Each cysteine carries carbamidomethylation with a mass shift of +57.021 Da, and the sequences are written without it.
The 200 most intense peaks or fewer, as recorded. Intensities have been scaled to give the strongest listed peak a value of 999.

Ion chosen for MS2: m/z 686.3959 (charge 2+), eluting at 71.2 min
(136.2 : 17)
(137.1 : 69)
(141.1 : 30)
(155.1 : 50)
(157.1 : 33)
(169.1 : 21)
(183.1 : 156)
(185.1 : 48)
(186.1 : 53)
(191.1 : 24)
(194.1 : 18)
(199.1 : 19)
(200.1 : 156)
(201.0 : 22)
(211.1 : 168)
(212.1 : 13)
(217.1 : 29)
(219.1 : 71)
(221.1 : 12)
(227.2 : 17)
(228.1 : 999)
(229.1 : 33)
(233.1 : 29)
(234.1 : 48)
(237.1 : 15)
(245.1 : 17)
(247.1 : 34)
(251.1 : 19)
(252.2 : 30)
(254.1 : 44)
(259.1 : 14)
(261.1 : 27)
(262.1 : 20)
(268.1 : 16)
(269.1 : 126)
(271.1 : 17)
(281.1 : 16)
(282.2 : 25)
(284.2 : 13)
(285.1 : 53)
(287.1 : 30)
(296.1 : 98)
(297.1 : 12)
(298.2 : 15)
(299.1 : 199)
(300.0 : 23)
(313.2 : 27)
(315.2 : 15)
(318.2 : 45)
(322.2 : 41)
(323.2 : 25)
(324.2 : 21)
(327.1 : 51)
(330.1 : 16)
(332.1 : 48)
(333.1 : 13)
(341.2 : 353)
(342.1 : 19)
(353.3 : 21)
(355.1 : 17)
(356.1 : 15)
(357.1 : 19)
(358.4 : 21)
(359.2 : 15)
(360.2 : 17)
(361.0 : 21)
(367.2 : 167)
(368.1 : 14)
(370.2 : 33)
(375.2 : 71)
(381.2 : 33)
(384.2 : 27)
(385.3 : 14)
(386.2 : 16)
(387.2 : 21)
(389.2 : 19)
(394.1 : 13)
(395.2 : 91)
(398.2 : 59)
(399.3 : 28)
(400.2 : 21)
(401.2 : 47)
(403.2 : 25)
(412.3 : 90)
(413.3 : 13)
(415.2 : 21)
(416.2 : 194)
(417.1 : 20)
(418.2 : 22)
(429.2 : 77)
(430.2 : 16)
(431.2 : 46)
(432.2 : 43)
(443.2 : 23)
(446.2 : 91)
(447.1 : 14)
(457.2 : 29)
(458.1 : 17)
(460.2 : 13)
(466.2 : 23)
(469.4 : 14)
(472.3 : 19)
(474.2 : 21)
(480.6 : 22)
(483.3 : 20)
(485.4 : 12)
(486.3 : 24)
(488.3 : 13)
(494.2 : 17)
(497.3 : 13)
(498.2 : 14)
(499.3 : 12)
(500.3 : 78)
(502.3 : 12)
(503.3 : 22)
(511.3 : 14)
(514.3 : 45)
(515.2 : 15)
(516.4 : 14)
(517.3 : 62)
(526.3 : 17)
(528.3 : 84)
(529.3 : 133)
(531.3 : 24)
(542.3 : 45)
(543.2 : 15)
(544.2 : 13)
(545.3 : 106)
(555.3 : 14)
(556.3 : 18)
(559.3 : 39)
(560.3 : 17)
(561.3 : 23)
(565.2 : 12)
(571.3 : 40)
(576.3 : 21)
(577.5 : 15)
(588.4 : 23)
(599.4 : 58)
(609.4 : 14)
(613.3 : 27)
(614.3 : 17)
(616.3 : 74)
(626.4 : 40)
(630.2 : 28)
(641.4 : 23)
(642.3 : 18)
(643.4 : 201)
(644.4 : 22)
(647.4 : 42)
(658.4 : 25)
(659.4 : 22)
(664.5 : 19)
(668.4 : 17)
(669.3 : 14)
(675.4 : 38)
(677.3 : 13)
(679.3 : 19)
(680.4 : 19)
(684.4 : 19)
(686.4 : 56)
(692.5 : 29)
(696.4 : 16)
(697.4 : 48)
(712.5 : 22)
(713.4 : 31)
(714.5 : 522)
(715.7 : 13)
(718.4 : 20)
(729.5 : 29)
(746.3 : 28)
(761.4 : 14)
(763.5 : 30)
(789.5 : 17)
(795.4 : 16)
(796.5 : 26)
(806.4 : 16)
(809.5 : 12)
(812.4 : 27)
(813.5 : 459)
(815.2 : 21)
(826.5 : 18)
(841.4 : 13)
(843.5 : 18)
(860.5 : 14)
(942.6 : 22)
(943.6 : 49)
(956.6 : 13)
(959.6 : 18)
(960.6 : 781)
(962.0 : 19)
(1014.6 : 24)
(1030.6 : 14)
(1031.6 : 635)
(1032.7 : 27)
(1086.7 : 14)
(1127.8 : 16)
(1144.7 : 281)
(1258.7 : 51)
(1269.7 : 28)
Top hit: LNLAFVANLFNK(+8.01)
Confidence: confident, 99%
Modifications: a heavy SILAC label on K12; Formula: C59[13C]6H102N14[15N]2O16; Intensity explained: 56%; Backbone bonds with an ion: 11 of 11; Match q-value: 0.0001; Protein's organism: Homo sapiens; Precursor neutral mass: 1370.777 Da
Labelled peaks:
155.1  y1
269.1  y2
416.2  y3
529.3  y4
643.4  y5
714.5  y6
813.5  y7
960.6  y8
1031.6  y9
1144.7  y10
1258.7  y11
228.1  b2
341.2  b3
412.3  b4
559.3  b5
658.4  b6
729.5  b7
137.1  y1-H2O
252.2  y2-NH3
398.2  y3-H2O
626.4  y5-NH3
697.4  y6-NH3
796.5  y7-NH3
1014.6  y9-NH3
211.1  b2-NH3
395.2  b4-NH3
542.3  b5-NH3
641.4  b6-NH3
712.5  b7-NH3
200.1  a2
313.2  a3
531.3  a5
413.3  b4+i
417.1  y3+i
543.2  b5-NH3+i
560.3  b5+i
644.4  y5+i
715.7  y6+i
1032.7  y9+i

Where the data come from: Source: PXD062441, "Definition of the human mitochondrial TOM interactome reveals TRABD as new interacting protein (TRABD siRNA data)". The sample was prepared from Homo sapiens. Conditions of this sample: strain: HEK293 Flp-In T-REx; material: whole cell lysate; medium: SILAC DMEM high glucose with 10% dialyzed FBS; time: 72 h after siRNA transfection; silac mix: TRABD siRNA versus non-targeting siRNA. The protease here was trypsin. Fragmentation was carried out by HCD, with Orbitrap Ascend as the instrument. Fragment tolerance: 0.5 m/z.